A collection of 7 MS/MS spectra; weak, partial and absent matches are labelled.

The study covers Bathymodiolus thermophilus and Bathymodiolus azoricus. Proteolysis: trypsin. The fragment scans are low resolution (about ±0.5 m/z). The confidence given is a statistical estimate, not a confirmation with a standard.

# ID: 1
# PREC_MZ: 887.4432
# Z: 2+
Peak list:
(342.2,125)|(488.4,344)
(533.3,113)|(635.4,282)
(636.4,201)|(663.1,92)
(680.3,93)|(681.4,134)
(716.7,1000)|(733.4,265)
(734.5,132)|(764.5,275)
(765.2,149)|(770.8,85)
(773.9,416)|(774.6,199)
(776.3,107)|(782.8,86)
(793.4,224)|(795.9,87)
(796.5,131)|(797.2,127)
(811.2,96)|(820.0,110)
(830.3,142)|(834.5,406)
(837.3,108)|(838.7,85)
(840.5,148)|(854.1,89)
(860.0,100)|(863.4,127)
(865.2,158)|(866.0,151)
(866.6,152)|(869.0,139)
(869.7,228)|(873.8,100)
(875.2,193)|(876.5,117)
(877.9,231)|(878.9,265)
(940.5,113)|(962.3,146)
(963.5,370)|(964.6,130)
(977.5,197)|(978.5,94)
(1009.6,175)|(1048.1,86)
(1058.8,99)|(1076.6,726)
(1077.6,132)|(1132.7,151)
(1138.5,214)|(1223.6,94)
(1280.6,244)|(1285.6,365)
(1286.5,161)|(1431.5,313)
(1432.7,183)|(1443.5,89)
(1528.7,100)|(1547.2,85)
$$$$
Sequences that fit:
1. TNN[Deamidated]YGFLETPYQVVK - 50%
2. TN[Deamidated]NYGFLETPYQVVK - 45%
Peaks accounted for for the first candidate:
  636.4 y5+
  733.4 y6+
  834.5 y7+
  963.5 y8+
  1076.6 y9+
  1223.6 y10+
  1280.6 y11+
  940.5 b8+
  1138.5 b10+
  1528.7 b13+
  533.3 b5-H2O+
  680.3 b6-H2O+
  681.4 b6-NH3+
  793.4 b7-H2O+
  734.5 y6+ isotope
  964.6 y8+ isotope
  1077.6 y9+ isotope

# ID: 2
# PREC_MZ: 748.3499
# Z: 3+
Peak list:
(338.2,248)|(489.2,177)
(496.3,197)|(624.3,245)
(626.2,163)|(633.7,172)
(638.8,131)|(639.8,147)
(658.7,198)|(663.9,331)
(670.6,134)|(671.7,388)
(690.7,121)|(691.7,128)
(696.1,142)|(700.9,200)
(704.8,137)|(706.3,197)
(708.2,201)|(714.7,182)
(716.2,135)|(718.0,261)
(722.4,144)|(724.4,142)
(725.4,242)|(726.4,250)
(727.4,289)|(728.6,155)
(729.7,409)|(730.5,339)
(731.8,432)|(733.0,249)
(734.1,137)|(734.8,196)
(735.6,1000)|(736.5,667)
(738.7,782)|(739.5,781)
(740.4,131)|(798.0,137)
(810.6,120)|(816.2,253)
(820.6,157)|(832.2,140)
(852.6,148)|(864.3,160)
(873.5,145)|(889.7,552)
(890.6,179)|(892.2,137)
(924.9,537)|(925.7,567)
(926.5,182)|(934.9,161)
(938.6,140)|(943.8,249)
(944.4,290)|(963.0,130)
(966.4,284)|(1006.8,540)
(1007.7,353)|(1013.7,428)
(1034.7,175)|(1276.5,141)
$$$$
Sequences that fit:
1. ILDNDGDLADAYNIDQSAYR as its M+1 isotope - 90%
Calculated monoisotopic mass: 2241.0186 Da
Peaks accounted for:
  338.2 y2+
  496.3 y4+
  624.3 y5+
  852.6 y7+
  966.4 y8+
  658.7 y11++
  1276.5 b12+
  638.8 b12++
  696.1 b13++
  1034.7 b19++
  722.4 y6-NH3+
  726.4 b7-NH3+

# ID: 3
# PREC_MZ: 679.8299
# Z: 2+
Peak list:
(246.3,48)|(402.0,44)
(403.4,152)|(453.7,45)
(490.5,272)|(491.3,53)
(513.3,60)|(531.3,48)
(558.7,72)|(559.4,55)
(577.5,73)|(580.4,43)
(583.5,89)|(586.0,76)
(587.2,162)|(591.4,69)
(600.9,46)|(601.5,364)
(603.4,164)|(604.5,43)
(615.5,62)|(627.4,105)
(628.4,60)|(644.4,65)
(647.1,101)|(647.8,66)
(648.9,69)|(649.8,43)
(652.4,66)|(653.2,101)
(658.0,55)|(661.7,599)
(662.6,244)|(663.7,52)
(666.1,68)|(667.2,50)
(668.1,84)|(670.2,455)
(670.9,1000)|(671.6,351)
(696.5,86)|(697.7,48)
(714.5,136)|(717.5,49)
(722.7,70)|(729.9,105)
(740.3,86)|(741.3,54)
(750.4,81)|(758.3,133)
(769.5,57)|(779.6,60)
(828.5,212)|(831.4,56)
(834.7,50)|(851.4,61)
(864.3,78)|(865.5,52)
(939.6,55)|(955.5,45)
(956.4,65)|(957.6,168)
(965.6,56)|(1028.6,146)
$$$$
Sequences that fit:
1. AGYTTNFISGGNR as its M+1 isotope - 95%
Calculated monoisotopic mass: 1356.6422 Da
Peaks accounted for:
  403.4 y4+
  490.5 y5+
  603.4 y6+
  750.4 y7+
  965.6 y9+
  955.5 b9+
  591.4 b6-NH3+
  851.4 b8-NH3+
  580.4 a6+
  670.2 precursor-H2O++
  491.3 y5+ isotope
  604.5 y6+ isotope

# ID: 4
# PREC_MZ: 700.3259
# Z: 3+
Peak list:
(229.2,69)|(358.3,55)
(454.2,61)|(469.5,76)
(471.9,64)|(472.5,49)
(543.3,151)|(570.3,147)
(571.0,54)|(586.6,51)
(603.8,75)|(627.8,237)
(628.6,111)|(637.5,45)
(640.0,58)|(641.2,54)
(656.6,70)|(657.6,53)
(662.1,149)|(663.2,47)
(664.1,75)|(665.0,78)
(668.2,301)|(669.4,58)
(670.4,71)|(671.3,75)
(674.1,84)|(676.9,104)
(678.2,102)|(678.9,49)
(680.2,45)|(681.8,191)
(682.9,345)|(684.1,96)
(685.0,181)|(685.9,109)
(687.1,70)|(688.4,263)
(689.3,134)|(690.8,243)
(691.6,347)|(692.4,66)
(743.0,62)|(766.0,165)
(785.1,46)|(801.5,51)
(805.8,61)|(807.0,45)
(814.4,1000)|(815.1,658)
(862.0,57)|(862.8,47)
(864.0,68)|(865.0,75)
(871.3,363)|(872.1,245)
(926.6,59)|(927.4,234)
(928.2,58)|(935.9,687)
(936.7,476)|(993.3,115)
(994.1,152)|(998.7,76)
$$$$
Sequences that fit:
1. LDENPYIDSN[Deamidated]GDVNKNYK - 75%
2. LDENPYIDSNGDVNKN[Deamidated]YK - 10%
3. LDENPYIDSNGDVN[Deamidated]KNYK - 10%
Peaks accounted for for the first candidate:
  570.3 y10++
  627.8 y11++
  766.0 y13++
  814.4 y14++
  871.3 y15++
  935.9 y16++
  993.3 y17++
  229.2 b2+
  358.3 b3+
  668.2 b12++
  454.2 b4-H2O+

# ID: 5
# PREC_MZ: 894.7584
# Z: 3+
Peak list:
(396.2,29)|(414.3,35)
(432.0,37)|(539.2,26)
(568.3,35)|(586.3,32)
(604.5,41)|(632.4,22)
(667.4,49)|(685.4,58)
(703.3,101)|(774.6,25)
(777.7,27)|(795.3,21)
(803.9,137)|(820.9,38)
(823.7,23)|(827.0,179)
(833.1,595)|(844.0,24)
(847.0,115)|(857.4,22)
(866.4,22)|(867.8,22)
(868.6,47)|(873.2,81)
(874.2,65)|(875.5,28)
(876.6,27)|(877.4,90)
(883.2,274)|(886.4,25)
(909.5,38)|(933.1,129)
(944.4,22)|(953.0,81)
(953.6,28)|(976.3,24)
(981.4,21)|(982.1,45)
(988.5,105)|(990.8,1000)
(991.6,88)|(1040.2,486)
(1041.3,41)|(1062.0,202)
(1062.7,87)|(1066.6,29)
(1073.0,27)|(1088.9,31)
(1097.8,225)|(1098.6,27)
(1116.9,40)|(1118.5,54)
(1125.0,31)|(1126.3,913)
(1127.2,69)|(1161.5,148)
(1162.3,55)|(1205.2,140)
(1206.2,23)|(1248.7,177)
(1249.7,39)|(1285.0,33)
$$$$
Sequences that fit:
1. SVSSAGDVN[Deamidated]GDGLDDLIISAYYANHK - 85%
2. another sequence or form - 15%
Calculated monoisotopic mass: 2681.2457 Da
Error: +2.9 ppm
Peaks accounted for:
  632.4 y5+
  795.3 y6+
  866.4 y7+
  953.6 y8+
  1066.6 y9+
  847.0 y15++
  933.1 y17++
  990.8 y18++
  1040.2 y19++
  1097.8 y20++
  1126.3 y21++
  1205.2 y23++
  803.9 y23+++
  1248.7 y24++
  833.1 y24+++
  703.3 b8+
  875.5 b10+
  586.3 b7-H2O+
  685.4 b8-H2O+
  857.4 b10-H2O+
  1161.5 y22++ or y10-H2O+

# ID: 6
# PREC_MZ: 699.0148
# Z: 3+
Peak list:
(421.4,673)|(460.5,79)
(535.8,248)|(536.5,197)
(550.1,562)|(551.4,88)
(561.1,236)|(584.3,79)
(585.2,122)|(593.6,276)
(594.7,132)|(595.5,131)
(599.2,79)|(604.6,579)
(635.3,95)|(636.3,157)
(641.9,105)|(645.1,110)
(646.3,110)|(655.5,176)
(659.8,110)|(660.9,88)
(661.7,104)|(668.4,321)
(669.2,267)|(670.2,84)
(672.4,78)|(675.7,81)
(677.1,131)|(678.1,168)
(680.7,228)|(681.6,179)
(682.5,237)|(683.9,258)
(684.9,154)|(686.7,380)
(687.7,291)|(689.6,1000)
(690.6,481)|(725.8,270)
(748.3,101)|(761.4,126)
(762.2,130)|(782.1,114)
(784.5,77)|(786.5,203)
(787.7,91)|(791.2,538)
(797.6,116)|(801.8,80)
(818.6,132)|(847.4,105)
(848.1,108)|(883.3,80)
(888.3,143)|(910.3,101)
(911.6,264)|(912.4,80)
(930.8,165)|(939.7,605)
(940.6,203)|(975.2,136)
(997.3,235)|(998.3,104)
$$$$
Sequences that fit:
1. SGEQLMEISPSQGGVILEAK plus a sodium ion in place of a proton (+21.982 Da), site not determined - 90%
Peaks accounted for:
  672.4 y6+
  786.5 y8+
  550.1 y11++
  593.6 y12++
  791.2 y15++
  847.4 y16++
  911.6 y17++
  646.3 b6+
  910.3 b8+
  997.3 b9+
  683.9 b13++
  818.6 b16++
  939.7 b18++
  975.2 b19++
  584.3 y12-H2O++
  787.7 y8+ isotope
  998.3 b9+ isotope

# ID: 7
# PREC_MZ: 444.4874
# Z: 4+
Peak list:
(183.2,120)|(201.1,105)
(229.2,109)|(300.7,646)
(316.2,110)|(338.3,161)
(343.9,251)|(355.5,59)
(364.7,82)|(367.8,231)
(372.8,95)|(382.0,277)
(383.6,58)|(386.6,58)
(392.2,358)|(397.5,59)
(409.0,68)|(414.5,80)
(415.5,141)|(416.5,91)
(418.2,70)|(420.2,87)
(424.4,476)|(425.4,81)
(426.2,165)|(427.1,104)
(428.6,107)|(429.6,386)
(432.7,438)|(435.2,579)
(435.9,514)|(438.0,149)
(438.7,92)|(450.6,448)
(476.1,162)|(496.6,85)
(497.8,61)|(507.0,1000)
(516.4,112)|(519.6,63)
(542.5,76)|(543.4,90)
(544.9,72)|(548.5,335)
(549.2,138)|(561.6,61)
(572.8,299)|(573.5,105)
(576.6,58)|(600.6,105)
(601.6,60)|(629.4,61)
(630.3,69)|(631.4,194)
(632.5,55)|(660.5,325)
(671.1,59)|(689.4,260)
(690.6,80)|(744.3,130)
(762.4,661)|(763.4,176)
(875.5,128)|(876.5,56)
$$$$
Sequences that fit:
1. MRIDDMLPIADKLDK as its M+1 isotope - 98%
Calculated monoisotopic mass: 1772.9165 Da
Peaks accounted for:
  689.4 y6+
  450.6 y8++
  300.7 y8+++
  507.0 y9++
  496.6 y13+++
  548.5 y14+++
  516.4 b4+
  631.4 b5+
  316.2 b5++
  762.4 b6+
  875.5 b7+
  382.0 b6++ or y10+++
  543.4 b9++ or b14+++
  744.3 b6-H2O+ or y13++
  632.5 b5+ isotope
  690.6 y6+ isotope
  763.4 b6+ isotope
  876.5 b7+ isotope